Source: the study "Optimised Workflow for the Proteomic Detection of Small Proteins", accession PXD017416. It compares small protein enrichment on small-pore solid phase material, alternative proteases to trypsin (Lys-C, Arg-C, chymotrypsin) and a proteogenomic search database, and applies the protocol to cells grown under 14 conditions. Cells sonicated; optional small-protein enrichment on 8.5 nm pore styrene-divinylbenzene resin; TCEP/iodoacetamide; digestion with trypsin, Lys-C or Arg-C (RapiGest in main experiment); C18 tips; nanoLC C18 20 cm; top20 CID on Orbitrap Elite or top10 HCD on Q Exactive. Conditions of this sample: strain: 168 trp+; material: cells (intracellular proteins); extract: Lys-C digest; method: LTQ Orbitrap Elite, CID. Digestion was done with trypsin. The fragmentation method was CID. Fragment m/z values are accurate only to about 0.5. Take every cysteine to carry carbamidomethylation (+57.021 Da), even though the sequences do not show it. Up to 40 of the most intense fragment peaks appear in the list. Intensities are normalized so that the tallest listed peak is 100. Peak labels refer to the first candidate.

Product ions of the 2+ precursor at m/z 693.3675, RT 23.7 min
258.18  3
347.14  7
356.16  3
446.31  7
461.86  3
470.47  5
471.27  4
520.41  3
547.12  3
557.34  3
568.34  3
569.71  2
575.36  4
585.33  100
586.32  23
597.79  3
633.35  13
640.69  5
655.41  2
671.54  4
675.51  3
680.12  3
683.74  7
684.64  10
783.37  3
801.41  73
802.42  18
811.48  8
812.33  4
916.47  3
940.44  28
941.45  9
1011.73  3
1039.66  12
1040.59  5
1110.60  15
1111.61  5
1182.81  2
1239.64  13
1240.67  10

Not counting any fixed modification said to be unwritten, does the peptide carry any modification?
None to report.

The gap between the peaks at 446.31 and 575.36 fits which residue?
The difference is 129.05, which corresponds to glutamate (E), residue mass 129.04.

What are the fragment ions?
585.33 -> b5; 801.41 -> y7; 940.44 -> b8; 586.32 -> b5 isotope; 802.42 -> y7 isotope; 1110.60 -> b10; 1239.64 -> b11; 1039.66 -> b9; 684.64 -> prec-H2O++; 1240.67 -> b11 isotope; 941.45 -> b8 isotope; 811.48 -> b7; 347.14 -> y3; 446.31 -> y4; 1040.59 -> b9 isotope; 470.47 -> b4; 1111.61 -> b10 isotope; 575.36 -> y5; 812.33 -> b7 isotope; 258.18 -> y2-H2O; 568.34 -> b5-NH3; 916.47 -> y8; 783.37 -> y7-H2O

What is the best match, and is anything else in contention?
RITVDPEEVAEK - 0.99

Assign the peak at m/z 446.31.
Peak m/z 446.31 -> y4: the last 4 residues (VAEK), charge 1+.

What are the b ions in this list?
b4, b5, b7, b8, b9, b10 and b11.